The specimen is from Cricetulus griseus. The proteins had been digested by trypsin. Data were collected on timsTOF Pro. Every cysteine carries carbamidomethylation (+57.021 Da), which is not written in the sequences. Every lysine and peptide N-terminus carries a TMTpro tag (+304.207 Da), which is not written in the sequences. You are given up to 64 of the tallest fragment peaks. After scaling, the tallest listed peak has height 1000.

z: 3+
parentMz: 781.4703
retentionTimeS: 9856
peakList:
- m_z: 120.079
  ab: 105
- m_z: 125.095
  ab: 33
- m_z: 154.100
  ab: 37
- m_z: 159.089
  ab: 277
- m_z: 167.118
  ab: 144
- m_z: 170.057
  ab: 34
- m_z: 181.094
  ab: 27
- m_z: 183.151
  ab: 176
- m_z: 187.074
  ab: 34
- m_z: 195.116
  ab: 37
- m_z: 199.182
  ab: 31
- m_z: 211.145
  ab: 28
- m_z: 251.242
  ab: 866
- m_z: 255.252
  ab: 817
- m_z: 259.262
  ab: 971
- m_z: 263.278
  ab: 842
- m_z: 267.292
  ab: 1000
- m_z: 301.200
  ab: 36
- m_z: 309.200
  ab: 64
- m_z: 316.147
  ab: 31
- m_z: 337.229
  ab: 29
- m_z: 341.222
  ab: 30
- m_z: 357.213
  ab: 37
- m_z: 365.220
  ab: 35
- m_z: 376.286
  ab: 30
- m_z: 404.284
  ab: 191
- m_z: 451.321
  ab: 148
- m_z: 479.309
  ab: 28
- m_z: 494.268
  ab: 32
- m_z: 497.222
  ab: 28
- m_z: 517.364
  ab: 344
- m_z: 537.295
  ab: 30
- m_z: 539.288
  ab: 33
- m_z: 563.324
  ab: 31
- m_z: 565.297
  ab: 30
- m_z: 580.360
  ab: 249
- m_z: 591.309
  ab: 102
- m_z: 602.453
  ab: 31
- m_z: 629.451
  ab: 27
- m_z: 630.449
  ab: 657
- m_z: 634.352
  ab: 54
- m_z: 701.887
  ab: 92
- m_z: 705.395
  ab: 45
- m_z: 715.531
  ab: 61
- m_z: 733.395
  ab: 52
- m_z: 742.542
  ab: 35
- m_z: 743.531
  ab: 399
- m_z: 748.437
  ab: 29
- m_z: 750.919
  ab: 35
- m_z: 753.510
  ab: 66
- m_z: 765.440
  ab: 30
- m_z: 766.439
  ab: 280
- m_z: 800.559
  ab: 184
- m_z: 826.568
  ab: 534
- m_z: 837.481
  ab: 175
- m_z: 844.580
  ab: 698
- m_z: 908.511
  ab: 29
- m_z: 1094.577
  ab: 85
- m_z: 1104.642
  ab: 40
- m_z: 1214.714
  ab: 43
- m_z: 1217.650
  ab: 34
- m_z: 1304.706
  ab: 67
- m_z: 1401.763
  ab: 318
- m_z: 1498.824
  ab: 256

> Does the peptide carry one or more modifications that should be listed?
The answer is no.

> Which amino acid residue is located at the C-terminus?
It is lysine (K).

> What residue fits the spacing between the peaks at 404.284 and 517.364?
Between the peaks lies a gap of 113.080, matching leucine or isoleucine (L/I), for which the residue mass is 113.084.

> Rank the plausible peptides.
VILITPPPLGEAAWEK
How sure: 0.99

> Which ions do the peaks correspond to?
159.09 imm W; 211.15 int. PL; 365.22 int. PPLG; 376.29 a1; 404.28 b1; 451.32 y1; 517.36 b2; 565.30 int. PPLGEA; 580.36 y2; 591.31 int. PPPLGE; 602.45 a3; 630.45 b3; 743.53 b4; 748.44 y3-H2O; 766.44 y3; 826.57 b5-H2O; 837.48 y4; 844.58 b5; 908.51 y5; 1094.58 y7; 1304.71 y9; 1401.76 y10; 1498.82 y11

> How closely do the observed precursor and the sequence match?
Theoretical m/z 781.4708; mass error -0.7 ppm.

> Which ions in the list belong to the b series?
b1, b2, b3, b4 and b5.

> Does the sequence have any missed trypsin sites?
No site was missed.

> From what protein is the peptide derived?
Isoamyl acetate-hydrolyzing esterase 1 homolog (I79_023269, G3IHH9), residues 159 to 174 (not unique: other genes encoding it, 2).